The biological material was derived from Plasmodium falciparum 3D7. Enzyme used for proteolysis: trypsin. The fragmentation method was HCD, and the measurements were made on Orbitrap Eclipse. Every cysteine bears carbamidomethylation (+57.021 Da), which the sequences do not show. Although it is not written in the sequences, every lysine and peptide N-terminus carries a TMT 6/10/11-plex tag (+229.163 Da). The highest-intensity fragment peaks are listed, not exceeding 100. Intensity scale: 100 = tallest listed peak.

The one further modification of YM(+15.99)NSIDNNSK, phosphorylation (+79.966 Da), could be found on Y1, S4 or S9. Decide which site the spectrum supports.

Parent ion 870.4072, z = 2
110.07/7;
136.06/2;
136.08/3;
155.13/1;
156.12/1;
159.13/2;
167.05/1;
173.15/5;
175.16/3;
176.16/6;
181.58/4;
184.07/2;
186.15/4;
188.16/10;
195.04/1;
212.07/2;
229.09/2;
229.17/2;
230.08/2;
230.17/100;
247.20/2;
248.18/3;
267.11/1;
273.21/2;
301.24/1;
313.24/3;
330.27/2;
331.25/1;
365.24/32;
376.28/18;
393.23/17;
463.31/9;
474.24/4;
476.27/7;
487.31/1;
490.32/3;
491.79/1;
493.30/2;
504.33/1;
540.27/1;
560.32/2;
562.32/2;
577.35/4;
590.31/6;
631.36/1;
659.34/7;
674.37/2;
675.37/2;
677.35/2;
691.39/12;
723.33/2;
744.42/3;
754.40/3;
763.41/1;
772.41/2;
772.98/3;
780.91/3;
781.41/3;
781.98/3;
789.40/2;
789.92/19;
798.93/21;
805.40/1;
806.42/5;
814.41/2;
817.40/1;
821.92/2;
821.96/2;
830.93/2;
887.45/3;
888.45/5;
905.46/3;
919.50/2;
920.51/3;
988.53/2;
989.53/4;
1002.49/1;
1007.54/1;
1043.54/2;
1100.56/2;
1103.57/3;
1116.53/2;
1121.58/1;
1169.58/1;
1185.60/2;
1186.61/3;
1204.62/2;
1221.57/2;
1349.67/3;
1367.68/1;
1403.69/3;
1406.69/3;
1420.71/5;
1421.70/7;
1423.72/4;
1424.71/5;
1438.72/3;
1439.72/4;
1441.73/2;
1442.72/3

S4 is the site: YM(+15.99)NS(+79.97)IDNNSK. A modification at S4 accounts for b1 at 393.23 and b2 at 540.27, whereas one at Y1 does not. There is a fit between y2 at 463.31, y4 at 691.39 and y5 at 806.42 and S4, and none between y2 at 463.31, y4 at 691.39 and y5 at 806.42 and S9.

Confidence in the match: 0.99
Assigned peaks:
imm(Y) 136.08
whole tag 230.17
a1 365.24
y1 376.28
b1 393.23
y2 463.31
b2-CH4SO 476.27
b2 540.27
y3-NH3 560.32
y3 577.35
b3-CH4SO 590.31
y4-NH3 674.37
y4 691.39
b4-H3PO4 723.33
y5-NH3 789.40
y5 806.42
y6 919.50
y7-H3PO4 988.53